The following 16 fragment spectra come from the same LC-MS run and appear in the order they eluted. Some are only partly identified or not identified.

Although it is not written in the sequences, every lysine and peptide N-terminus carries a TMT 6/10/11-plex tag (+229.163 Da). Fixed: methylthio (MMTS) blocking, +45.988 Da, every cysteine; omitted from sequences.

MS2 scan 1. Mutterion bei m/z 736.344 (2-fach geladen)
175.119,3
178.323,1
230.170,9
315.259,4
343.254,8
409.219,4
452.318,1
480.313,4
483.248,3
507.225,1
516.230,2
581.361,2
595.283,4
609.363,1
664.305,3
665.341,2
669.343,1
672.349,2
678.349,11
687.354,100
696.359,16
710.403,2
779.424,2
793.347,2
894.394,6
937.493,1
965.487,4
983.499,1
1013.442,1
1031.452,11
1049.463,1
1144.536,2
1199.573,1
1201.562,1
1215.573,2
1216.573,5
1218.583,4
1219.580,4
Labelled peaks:
* 175.119 = y1
* 230.170 = tag ion
* 315.259 = a1
* 343.254 = b1
* 409.219 = y3
* 452.318 = a2
* 480.313 = b2
* 483.248 = b7-H3PO4(2+)
* 516.230 = y9-H3PO4(2+)
* 581.361 = b3
* 595.283 = y5
* 664.305 = y6-H3PO4
* 687.354 = p-H3PO4(2+)
* 710.403 = b4
* 779.424 = b5-H3PO4
* 793.347 = y7-H3PO4
* 894.394 = y8-H3PO4
* 965.487 = b7-H3PO4
* 1031.452 = y9-H3PO4
Candidate: LHTES[+79.9663]GEFSR (0.99)
Bonds covered: 7 of 9
Protein: Myosin-4 (Myh4, Q5SX39)
Protein positions: 1284-1293

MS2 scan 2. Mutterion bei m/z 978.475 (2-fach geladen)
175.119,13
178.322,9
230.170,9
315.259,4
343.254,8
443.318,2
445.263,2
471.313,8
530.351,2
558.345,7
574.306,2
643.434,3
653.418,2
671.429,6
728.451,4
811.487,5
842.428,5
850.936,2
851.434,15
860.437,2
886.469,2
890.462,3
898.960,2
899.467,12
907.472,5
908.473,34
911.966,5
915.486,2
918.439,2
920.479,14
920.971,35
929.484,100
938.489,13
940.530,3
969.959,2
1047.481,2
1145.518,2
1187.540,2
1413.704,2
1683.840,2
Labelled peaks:
* 175.119 = y1
* 230.170 = tag ion
* 315.259 = a1
* 343.254 = b1
* 443.318 = a2
* 445.263 = y3
* 471.313 = b2
* 530.351 = a3
* 558.345 = b3
* 574.306 = y4
* 643.434 = a4
* 653.418 = b4-H2O
* 671.429 = b4
* 728.451 = b5
* 811.487 = b6-H3PO4
* 842.428 = b13-H3PO4(2+)
* 918.439 = y7
* 929.484 = p-H3PO4(2+)
* 940.530 = b7-H3PO4
* 969.959 = p-NH3(2+)
* 1047.481 = y8
* 1187.540 = y10-H3PO4
* 1413.704 = b11-H3PO4
* 1683.840 = b13-H3PO4
Candidate: LQSIGT[+79.9663]ENTEENRR (0.98)
Bonds covered: 10 of 13
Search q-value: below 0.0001

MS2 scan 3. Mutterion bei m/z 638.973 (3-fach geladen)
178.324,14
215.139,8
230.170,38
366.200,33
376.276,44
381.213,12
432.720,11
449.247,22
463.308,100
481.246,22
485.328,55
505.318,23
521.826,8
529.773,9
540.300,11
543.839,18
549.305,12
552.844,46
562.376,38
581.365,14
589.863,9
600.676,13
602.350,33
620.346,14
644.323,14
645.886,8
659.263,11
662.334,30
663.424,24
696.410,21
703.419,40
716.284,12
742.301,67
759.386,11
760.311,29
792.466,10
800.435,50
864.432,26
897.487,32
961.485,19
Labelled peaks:
* 230.170 = tag ion
* 376.276 = y1
* 432.720 = y5(2+)
* 449.247 = y6-CH4SO(2+)
* 481.246 = y6(2+)
* 505.318 = y2
* 529.773 = y7(2+)
* 620.346 = y3
* 659.263 = b3
* 662.334 = b4-H3PO4
* 742.301 = b4-H2O
* 759.386 = b5-H3PO4
* 760.311 = b4
* 800.435 = y5-CH4SO
* 864.432 = y5
* 897.487 = y6-CH4SO
* 961.485 = y6
Candidate: S[+79.9663]FDTPPPPM[+15.9949]DEK (0.95)
Bonds covered: 8 of 11
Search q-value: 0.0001
Protein: Phosphoglycerate mutase 2 (Pgam2, O70250)
Protein positions: 118-129

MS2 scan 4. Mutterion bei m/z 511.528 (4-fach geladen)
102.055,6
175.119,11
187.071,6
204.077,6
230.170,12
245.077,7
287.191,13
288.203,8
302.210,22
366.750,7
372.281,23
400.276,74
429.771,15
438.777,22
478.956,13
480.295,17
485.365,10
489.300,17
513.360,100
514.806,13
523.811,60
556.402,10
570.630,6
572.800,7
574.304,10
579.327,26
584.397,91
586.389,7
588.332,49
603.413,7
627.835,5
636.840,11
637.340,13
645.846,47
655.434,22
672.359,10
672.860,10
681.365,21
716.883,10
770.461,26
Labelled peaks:
* 102.055 = imm E
* 175.119 = y1
* 187.071 = int(AD)
* 230.170 = tag ion
* 245.077 = int(DE)
* 287.191 = b1
* 302.210 = y3(2+)
* 372.281 = a2
* 400.276 = b2
* 485.365 = a3
* 513.360 = b3
* 556.402 = a4
* 584.397 = b4
* 586.389 = y3-NH3
* 603.413 = y3
* 655.434 = b5
* 770.461 = b6
Candidate: GILAADESVGS[+79.9663]MAKR (0.50); else GILAADES[+79.9663]VGSMAKR (0.35)
Protein: Fructose-bisphosphate aldolase C (Aldoc, P05063)
Protein positions: 29-43

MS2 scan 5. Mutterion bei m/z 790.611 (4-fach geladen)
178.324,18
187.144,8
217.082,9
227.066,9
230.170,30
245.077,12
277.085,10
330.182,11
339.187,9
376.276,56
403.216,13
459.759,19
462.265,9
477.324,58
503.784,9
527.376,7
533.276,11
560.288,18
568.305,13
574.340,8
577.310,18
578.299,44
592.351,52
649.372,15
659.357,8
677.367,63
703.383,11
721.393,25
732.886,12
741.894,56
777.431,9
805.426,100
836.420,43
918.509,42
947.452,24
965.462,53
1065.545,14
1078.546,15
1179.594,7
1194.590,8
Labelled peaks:
* 217.082 = int(ES)
* 227.066 = int(ED-H2O)
* 230.170 = tag ion
* 245.077 = int(ED)
* 277.085 = int(M[+15.9949]E)
* 376.276 = y1
* 477.324 = y2
* 560.288 = b4-H2O
* 574.340 = y3-H2O
* 578.299 = b4
* 592.351 = y3
* 649.372 = a5
* 659.357 = b5-H2O
* 677.367 = b5
* 703.383 = y4-H2O
* 721.393 = y4
* 777.431 = a6
* 805.426 = b6
* 836.420 = y5
* 918.509 = b7
* 947.452 = y6-H2O
* 965.462 = y6
* 1065.545 = b8
* 1078.546 = y7
* 1179.594 = y8
* 1194.590 = b9
Candidate: SSSSVQLM[+15.9949]ESS[+79.9663]ESTNTTIEDEDTK (0.25); else SSSSVQLM[+15.9949]ES[+79.9663]SESTNTTIEDEDTK (0.25); else SSSSVQLM[+15.9949]ESSES[+79.9663]TNTTIEDEDTK (0.25); else SSSSVQLM[+15.9949]ESSEST[+79.9663]NTTIEDEDTK (0.15)
Protein: Isoform Alpha KAP of Calcium/calmodulin-dependent protein kinase type II subunit alpha (Camk2a, P11798-2)
Protein positions: 43-66

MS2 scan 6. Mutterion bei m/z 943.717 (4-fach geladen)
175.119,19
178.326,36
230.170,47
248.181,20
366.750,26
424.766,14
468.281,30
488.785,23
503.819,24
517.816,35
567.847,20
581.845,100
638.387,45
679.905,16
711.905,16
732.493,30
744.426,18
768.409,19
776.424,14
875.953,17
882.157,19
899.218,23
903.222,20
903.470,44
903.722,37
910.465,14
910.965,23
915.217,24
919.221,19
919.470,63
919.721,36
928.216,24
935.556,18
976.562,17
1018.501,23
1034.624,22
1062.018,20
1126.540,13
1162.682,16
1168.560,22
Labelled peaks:
* 175.119 = y1
* 230.170 = tag ion
* 366.750 = y4(2+)
* 424.766 = b4(2+)
* 468.281 = b5(2+)
* 488.785 = y6(2+)
* 517.816 = b6(2+)
* 581.845 = b7(2+)
* 638.387 = b8(2+)
* 711.905 = b9(2+)
* 732.493 = y4
* 768.409 = y11(2+)
* 776.424 = b10(2+)
* 875.953 = y13(2+)
* 910.465 = y14-H3PO4(2+)
* 910.965 = y14-H3PO4(2+) 13C
* 919.221 = p-H3PO4(4+)
* 919.470 = b13-NH3(2+)
* 935.556 = b5
* 976.562 = y6
* 1018.501 = y16-H3PO4(2+)
* 1034.624 = b6
* 1126.540 = y18-H3PO4(2+)
* 1162.682 = b7
Candidate: KSSSSVQLM[+15.9949]ESSES[+79.9663]TNTTIEDEDTKVR (0.50); else KSSSSVQLM[+15.9949]ESS[+79.9663]ESTNTTIEDEDTKVR (0.25); else KSSSSVQLM[+15.9949]ES[+79.9663]SESTNTTIEDEDTKVR (0.10); else KSSSSVQLM[+15.9949]ESSESTNTT[+79.9663]IEDEDTKVR (0.05)
Protein: Isoform Alpha KAP of Calcium/calmodulin-dependent protein kinase type II subunit alpha (Camk2a, P11798-2)
Protein positions: 42-68

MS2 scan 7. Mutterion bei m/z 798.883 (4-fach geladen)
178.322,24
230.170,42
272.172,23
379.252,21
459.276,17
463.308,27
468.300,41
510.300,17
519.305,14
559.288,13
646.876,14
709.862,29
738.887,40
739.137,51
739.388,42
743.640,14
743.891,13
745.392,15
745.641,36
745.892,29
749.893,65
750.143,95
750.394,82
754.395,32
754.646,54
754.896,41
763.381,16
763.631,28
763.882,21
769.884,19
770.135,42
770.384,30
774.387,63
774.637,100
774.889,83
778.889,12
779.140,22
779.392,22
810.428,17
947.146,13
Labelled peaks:
* 230.170 = tag ion
* 379.252 = b3-H3PO4(2+)
* 463.308 = y2
* 468.300 = y4(2+)
* 510.300 = b5-H3PO4(2+)
* 559.288 = b5(2+)
* 646.876 = y7(2+)
* 774.387 = p-H3PO4(4+)
* 774.637 = p-H3PO4(4+) 13C
* 774.889 = p-H3PO4(4+) 13C2
* 810.428 = y10-H3PO4(2+)
Candidate: KTS[+79.9663]FDENDS[+79.9663]EELEDKDSK (0.70); else KT[+79.9663]SFDENDS[+79.9663]EELEDKDSK (0.20)
Protein: Eukaryotic translation initiation factor 5B (Eif5b, Q05D44)
Protein positions: 106-123

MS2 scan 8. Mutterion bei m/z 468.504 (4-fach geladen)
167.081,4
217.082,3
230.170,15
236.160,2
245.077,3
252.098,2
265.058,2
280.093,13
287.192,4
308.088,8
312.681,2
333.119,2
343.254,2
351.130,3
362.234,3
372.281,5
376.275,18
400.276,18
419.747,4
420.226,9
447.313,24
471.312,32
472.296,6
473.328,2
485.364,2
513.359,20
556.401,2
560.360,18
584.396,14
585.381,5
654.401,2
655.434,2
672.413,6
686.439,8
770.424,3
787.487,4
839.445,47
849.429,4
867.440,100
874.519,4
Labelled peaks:
* 217.082 = int(ES)
* 230.170 = tag ion
* 245.077 = int(DE)
* 287.192 = b1
* 372.281 = a2
* 376.275 = y1
* 400.276 = b2
* 447.313 = y2
* 485.364 = a3
* 513.359 = b3
* 556.401 = a4
* 584.396 = b4
* 655.434 = b5
* 686.439 = y5-H3PO4
* 787.487 = y6-H3PO4
* 874.519 = y7-H3PO4
Candidate: GILAADESTGS[+79.9663]IAK (0.60); else GILAADES[+79.9663]TGSIAK (0.20); else GILAADEST[+79.9663]GSIAK (0.15)

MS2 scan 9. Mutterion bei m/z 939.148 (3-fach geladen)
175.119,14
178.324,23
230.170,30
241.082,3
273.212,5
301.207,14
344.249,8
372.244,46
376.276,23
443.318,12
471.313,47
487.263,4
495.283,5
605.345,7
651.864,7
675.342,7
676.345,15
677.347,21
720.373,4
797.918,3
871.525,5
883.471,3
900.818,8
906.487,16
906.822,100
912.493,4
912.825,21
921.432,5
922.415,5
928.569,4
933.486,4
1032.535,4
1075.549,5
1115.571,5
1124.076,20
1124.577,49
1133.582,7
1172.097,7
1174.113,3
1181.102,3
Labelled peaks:
* 230.170 = tag ion
* 273.212 = a1
* 301.207 = b1
* 344.249 = a2
* 372.244 = b2
* 376.276 = y1
* 443.318 = a3
* 471.313 = b3
* 495.283 = y6(2+)
* 605.345 = y3
* 651.864 = y9(2+)
* 720.373 = y4
* 797.918 = y11(2+)
* 906.487 = p-H3PO4(3+)
* 933.486 = y14(2+)
* 1032.535 = y17-NH3(2+)
* 1075.549 = y18-H3PO4(2+)
* 1124.076 = y19-H3PO4(2+)
* 1124.577 = y19-H3PO4(2+) 13C
Candidate: AAVPS[+79.9663]GASTGIYEALELRDNDK (0.50); else AAVPSGAS[+79.9663]TGIYEALELRDNDK (0.40)

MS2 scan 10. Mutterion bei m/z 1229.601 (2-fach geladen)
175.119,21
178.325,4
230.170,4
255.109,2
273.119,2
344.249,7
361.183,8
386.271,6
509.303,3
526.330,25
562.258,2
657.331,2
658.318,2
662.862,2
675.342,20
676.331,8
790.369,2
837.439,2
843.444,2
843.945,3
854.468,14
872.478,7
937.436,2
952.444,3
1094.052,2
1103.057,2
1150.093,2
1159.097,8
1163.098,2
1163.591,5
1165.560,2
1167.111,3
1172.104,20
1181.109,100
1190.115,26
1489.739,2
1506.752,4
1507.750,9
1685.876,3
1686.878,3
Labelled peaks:
* 175.119 = y1
* 230.170 = tag ion
* 273.119 = y2-NH3
* 361.183 = y3
* 386.271 = b1
* 526.330 = b3-H3PO4
* 562.258 = y5
* 657.331 = y6-H2O
* 658.318 = y6-NH3
* 662.862 = b13-H3PO4(2+)
* 675.342 = y6
* 676.331 = b12(2+)
* 790.369 = y7
* 843.444 = b16-H3PO4(2+)
* 843.945 = b16-H3PO4(2+) 13C
* 854.468 = b7-H3PO4
* 937.436 = y8
* 952.444 = b7
* 1489.739 = y15-NH3
* 1506.752 = y15
* 1685.876 = b16-H3PO4
* 1686.878 = b16-H3PO4 13C
Candidate: RGT[+79.9663]GGVDTAAVGAVFDISNADR (0.99)
Bonds covered: 9 of 21
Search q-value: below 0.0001
Protein: Creatine kinase M-type (Ckm, P07310)
Protein positions: 320-341

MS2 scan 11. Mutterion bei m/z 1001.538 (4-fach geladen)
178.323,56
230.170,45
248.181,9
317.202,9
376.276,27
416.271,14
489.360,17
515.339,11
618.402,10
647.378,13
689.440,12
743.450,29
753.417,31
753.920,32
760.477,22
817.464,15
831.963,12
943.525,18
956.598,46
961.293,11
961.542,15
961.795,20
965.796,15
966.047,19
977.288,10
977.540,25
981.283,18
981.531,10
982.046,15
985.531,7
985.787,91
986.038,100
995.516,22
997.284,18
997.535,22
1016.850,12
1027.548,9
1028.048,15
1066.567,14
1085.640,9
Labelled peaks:
* 230.170 = tag ion
* 317.202 = b1
* 376.276 = y1
* 416.271 = b2
* 489.360 = y2
* 515.339 = b3
* 618.402 = y3
* 689.440 = y4
* 743.450 = y5-NH3
* 760.477 = y5
* 956.598 = y7
* 997.284 = p-NH3(4+)
* 997.535 = p-NH3(4+) 13C
* 1085.640 = y8
Candidate: SVVLMS[+79.9663]HLGRPDGVPMPDKYSLEPVAAELK (0.55); else SVVLMSHLGRPDGVPMPDKY[+79.9663]SLEPVAAELK (0.30); else SVVLMSHLGRPDGVPMPDKYS[+79.9663]LEPVAAELK (0.05)
Protein: Phosphoglycerate kinase 1 (Pgk1, P09411)
Protein positions: 57-86

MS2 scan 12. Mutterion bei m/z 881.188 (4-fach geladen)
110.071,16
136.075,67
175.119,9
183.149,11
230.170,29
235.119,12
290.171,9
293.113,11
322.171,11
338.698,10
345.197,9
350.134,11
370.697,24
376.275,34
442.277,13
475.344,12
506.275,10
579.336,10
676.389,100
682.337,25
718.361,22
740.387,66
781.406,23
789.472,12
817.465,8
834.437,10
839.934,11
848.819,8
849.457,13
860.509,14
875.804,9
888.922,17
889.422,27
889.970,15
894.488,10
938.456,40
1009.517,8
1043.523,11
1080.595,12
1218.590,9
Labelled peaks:
* 110.071 = imm H
* 136.075 = imm Y
* 175.119 = y1
* 230.170 = tag ion
* 235.119 = int(PH)
* 290.171 = y5-CH4SO(2+)
* 293.113 = int(YE)
* 322.171 = y5(2+)
* 338.698 = y6-CH4SO(2+)
* 350.134 = int(YEG)
* 370.697 = y6(2+)
* 442.277 = y4-CH4SO
* 506.275 = y4
* 579.336 = y5-CH4SO
* 676.389 = y6-CH4SO
* 682.337 = b4
* 740.387 = y6
* 781.406 = b5
* 789.472 = y7-CH4SO
* 839.934 = b15-H3PO4(2+)
* 860.509 = y8-CH4SO
* 888.922 = b15(2+)
* 889.422 = b15(2+) 13C
* 894.488 = b6
* 938.456 = b16(2+)
* 1009.517 = b7
* 1043.523 = b18(2+)
* 1080.595 = y10-CH4SO
Candidate: TT[+79.9663]GIVLDSGDGVTHNVPIYEGYALPHAIM[+15.9949]R (0.55); else T[+79.9663]TGIVLDSGDGVTHNVPIYEGYALPHAIM[+15.9949]R (0.35)

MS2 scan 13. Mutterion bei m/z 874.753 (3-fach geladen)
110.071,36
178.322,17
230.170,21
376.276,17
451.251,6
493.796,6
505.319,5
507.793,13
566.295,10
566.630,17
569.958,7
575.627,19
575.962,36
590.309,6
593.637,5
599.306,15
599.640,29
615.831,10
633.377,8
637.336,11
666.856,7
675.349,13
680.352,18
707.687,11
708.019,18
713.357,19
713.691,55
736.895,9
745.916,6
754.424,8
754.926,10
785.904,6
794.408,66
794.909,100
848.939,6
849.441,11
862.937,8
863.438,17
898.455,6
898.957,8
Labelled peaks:
* 110.071 = imm H
* 230.170 = tag ion
* 451.251 = b3(2+)
* 507.793 = b4(2+)
* 615.831 = b6(2+)
* 680.352 = b7(2+)
* 736.895 = b8(2+)
* 794.408 = b9(2+)
* 794.909 = b9(2+) 13C
* 862.937 = b10(2+)
* 863.438 = b10(2+) 13C
* 898.455 = b11(2+)
* 898.957 = b11(2+) 13C
Candidate: Y[+79.9663]KAISEELDHALNDM[+15.9949]TSM (0.70); else Y[+79.9663]KAISEELDHALNDMTSM[+15.9949] (0.20)
Protein: Tropomyosin 1, alpha (Tpm1, Q8BSH3)
Protein positions: 267-284

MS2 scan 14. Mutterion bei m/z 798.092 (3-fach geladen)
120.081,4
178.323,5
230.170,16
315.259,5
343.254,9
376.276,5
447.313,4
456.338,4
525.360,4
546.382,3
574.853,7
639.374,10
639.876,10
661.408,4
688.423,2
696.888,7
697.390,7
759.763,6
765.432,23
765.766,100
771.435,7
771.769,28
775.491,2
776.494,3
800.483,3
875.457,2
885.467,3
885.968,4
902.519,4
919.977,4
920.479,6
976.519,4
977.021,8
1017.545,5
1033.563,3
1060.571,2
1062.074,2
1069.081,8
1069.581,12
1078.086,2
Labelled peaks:
* 120.081 = imm F
* 230.170 = tag ion
* 315.259 = a1
* 343.254 = b1
* 376.276 = y1
* 447.313 = y2
* 456.338 = b2
* 525.360 = b3-H3PO4
* 546.382 = y3
* 574.853 = y8(2+)
* 639.374 = y9(2+)
* 639.876 = y9(2+) 13C
* 661.408 = y4
* 688.423 = b4-H3PO4
* 696.888 = y10(2+)
* 697.390 = y10(2+) 13C
* 765.432 = p-H3PO4(3+)
* 800.483 = y5-NH3
* 885.467 = b5
* 902.519 = b6-H3PO4
* 919.977 = y14-H3PO4(2+)
* 920.479 = y14-H3PO4(2+) 13C
* 976.519 = y15-H3PO4(2+)
* 977.021 = y15-H3PO4(2+) 13C
* 1017.545 = b7-H3PO4
Candidate: LLS[+79.9663]YVDDEAFIRDVAK (0.99)
Bonds covered: 10 of 15
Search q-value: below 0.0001

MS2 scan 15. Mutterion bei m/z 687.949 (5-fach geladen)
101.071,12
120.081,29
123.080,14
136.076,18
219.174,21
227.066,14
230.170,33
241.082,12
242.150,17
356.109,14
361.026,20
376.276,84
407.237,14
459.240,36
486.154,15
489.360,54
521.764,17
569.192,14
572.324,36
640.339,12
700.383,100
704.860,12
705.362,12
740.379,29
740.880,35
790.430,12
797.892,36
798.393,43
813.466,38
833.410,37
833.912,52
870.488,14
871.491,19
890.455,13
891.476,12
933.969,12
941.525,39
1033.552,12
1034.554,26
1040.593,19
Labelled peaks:
* 101.071 = imm Q
* 230.170 = tag ion
* 242.150 = int(LQ)
* 376.276 = y1
* 459.240 = b2
* 489.360 = y2
* 572.324 = b3
* 640.339 = y8(2+)
* 700.383 = b4
* 704.860 = y9(2+)
* 705.362 = y9(2+) 13C
* 740.379 = y10(2+)
* 740.880 = y10(2+) 13C
* 797.892 = y11(2+)
* 798.393 = y11(2+) 13C
* 813.466 = b5
* 833.410 = y12(2+)
* 833.912 = y12(2+) 13C
* 941.525 = b6
* 1040.593 = b7
Candidate: NDLQLQVQSEADSLADAEERCDQLIK (0.99)
Bonds covered: 13 of 25
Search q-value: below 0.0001
Protein: Myosin-1 (Myh1, Q5SX40)
Protein positions: 892-917

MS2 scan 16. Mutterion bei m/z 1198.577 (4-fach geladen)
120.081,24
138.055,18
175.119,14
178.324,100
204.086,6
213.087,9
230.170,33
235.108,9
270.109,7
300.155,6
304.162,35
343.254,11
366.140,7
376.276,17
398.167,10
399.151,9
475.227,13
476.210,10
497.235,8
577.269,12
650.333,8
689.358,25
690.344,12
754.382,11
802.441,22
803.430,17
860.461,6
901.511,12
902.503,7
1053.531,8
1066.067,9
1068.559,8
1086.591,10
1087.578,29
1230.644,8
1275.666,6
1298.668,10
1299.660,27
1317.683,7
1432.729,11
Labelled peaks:
* 120.081 = imm F
* 175.119 = y1
* 230.170 = tag ion
* 270.109 = int(PDG)
* 304.162 = y2
* 343.254 = b1
* 398.167 = int(PDGQ)
* 475.227 = y4
* 497.235 = int(PDGQV)
* 689.358 = y6
* 754.382 = b4
* 802.441 = y7
* 901.511 = y8
* 1086.591 = y10
* 1298.668 = y12
Candidate: LCYVALGFEQEMATAASSSSLEKS[+79.9663]YELPDGQVITIGNER (0.15); else LCYVALGFEQEMATAAS[+79.9663]SSSLEKSYELPDGQVITIGNER (0.15); else LCYVALGFEQEMATAASS[+79.9663]SSLEKSYELPDGQVITIGNER (0.15); else LCYVALGFEQEMATAASSS[+79.9663]SLEKSYELPDGQVITIGNER (0.15)

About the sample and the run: Source organism: Mus musculus. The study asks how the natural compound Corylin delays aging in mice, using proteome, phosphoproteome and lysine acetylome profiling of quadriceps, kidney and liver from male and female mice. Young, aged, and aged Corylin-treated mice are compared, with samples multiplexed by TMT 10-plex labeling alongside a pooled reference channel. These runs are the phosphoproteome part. Sample conditions: strain: C57BL/6J; material: quadriceps muscle; extract: TiO2 phosphopeptide enrichment (acetyl-lysine flow-through); sex: male; mixed groups: young, aged, aged + Corylin, pooled reference. Proteolytic enzyme: trypsin. Instrument | Orbitrap Fusion Lumos.